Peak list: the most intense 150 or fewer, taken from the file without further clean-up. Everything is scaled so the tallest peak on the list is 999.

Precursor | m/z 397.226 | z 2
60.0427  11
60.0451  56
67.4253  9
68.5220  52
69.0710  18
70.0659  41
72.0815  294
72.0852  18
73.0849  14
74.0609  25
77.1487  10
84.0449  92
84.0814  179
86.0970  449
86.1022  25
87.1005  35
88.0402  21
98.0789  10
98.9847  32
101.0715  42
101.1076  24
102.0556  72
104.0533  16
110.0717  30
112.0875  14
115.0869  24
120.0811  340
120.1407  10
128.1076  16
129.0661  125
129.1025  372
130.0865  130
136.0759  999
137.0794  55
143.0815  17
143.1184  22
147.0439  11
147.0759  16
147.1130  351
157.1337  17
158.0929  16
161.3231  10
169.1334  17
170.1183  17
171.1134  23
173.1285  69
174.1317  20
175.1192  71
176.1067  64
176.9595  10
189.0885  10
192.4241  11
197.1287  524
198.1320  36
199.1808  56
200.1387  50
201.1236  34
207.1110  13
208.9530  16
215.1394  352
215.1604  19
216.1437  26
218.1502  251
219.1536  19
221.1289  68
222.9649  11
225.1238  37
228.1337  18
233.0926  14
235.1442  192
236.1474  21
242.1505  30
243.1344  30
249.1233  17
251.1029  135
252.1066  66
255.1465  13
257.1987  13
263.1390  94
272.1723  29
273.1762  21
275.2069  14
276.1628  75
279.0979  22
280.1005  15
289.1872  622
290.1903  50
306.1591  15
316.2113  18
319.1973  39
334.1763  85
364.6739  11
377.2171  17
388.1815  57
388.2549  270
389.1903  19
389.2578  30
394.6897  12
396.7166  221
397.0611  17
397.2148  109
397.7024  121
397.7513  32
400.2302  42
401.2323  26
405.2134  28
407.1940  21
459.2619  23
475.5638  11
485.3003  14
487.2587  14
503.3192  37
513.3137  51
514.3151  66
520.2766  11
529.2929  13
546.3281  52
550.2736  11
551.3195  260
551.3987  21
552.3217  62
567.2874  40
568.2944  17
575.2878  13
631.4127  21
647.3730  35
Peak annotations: y1 = 147.1130, y2 = 218.1502, y3 = 289.1872, y4 = 388.2549, y5 = 551.3195, y5²⁺ = 276.1628, b2 = 243.1344, y1-H2O = 129.1025, y1-NH3 = 130.0865, y2-H2O = 200.1387, y2-NH3 = 201.1236, y6-NH3 = 647.3730, b2-H2O = 225.1238, b4-H2O = 487.2587, a1 = 102.0556, a2 = 215.1394, int. AA-CO = 115.0869, int. AA = 143.0815, int. VA-CO = 143.1184, int. VA = 171.1134, int. YV-CO = 235.1442, int. VAA = 242.1505, int. YV = 263.1390, int. YVA = 334.1763, int. YVAA = 405.2134, Imm-V = 72.0815, Imm-E-H2O = 84.0449, Imm-K-NH3 = 84.0814, Imm-L/I = 86.0970, Imm-K = 101.1076, Imm-Y = 136.0759, Imm-V M+1 = 73.0849, Imm-L/I M+1 = 87.1005, Imm-Y M+1 = 137.0794, a2 M+1 = 216.1437, y2 M+1 = 219.1536, int. YV-CO M+1 = 236.1474, y3 M+1 = 290.1903, y4 M+1 = 389.2578, y5 M+1 = 552.3217
Peptide: EIYVAAK
Chance of being right: 95%
Also possible: nothing close
PTMs: none
Chemical formula: C37H60N8O11
Source protein: Probable transcriptional regulatory protein SAV0669 (SAV0669, P67181)
Species: Staphylococcus aureus

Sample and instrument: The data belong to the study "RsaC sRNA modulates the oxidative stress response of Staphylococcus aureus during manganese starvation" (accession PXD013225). Sample source (organism): Staphylococcus aureus. Cytoplasmic protein extracts from cells grown 6 h, trypsin digestion, label-free spectral count nanoLC-MS/MS (TripleTOF 5600 or Q Exactive), in triplicate. Digestion protease: trypsin.